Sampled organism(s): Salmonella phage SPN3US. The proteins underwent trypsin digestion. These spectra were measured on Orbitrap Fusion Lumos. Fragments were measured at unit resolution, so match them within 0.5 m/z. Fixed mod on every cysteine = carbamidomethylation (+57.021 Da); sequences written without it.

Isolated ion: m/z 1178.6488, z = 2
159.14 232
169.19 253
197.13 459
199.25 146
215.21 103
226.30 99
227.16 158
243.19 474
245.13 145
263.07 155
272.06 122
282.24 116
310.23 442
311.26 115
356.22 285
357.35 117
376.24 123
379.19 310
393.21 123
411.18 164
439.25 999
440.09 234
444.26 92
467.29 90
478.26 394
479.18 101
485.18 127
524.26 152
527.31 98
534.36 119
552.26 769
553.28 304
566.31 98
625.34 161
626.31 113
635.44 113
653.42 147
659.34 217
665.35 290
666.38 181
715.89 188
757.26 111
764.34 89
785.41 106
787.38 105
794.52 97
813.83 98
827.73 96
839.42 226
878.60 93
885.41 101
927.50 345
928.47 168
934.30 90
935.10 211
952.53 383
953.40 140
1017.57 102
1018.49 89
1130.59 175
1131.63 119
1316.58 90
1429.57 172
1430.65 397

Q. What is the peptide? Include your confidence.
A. IQHVPGATVGGIWIPVIELIED [secure, 99%]

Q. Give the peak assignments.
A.
159.14: immonium W
263.07: y2
376.24: y3
379.19: b3
478.26: b4
479.18: b4 M+1
787.38: b8-NH3
885.41: b9-H2O
927.50: y8
928.47: y8 M+1
1017.57: b11
1130.59: b12
1131.63: b12 M+1
1316.58: b13

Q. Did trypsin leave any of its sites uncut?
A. Missed sites: 0.